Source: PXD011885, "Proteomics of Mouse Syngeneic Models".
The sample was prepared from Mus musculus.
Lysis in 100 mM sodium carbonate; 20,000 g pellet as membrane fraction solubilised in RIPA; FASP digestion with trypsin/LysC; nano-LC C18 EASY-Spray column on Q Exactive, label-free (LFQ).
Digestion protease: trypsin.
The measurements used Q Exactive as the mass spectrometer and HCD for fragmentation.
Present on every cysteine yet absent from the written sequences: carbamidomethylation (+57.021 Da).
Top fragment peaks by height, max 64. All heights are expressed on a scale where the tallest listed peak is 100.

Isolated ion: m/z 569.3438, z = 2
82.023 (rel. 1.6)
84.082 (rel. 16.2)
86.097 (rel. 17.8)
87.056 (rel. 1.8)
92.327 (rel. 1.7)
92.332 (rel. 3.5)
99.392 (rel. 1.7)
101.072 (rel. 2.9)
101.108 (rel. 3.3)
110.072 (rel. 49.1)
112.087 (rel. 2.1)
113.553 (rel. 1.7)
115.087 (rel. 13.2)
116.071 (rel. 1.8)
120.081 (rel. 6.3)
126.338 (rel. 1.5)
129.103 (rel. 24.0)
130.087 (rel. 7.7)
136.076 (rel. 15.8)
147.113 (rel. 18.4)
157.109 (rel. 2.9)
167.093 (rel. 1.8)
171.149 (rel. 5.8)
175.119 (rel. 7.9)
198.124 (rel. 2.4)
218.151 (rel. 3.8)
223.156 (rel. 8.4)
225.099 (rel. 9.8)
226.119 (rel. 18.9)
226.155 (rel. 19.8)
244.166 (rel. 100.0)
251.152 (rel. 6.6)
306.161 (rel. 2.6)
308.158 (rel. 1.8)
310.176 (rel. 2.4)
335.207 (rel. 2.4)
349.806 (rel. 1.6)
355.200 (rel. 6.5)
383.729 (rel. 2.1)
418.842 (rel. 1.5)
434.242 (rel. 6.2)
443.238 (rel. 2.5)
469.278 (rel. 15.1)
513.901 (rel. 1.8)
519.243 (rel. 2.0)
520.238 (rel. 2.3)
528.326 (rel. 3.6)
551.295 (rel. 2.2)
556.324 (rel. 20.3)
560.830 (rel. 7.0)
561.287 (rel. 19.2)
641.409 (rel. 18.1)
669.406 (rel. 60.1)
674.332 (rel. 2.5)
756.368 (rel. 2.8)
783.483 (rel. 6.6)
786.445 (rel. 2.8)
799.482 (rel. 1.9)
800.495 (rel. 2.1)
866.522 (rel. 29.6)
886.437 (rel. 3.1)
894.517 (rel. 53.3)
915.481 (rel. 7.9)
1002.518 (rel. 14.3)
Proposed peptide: RQSAILPQPK
Confidence in the match: 0.99
Modifications: none; Molecular formula: C50H88N16O14; Error: +5.7 ppm; Intensity explained: 66%; Observed mass: 1136.673 Da; Residues the ladder does not order: R1-A4
Fragment ions: 84.082 is immonium K-NH3, 86.097 is immonium L/I, 101.072 is immonium Q, 101.108 is immonium K, 112.087 is immonium R-NH3, 129.103 is y1-H2O, 130.087 is y1-NH3, 147.113 is y1, 198.124 is int. PQ-CO, 226.119 is int. PQ, 226.155 is y2-H2O, 244.166 is y2, 335.207 is b6(2+), 355.200 is y3-NH3, 383.729 is b7(2+), 443.238 is b4, 469.278 is y4, 528.326 is a5, 556.324 is b5, 560.830 is prec-NH3(2+), 641.409 is a6, 669.406 is b6, 866.522 is a8, 894.517 is b8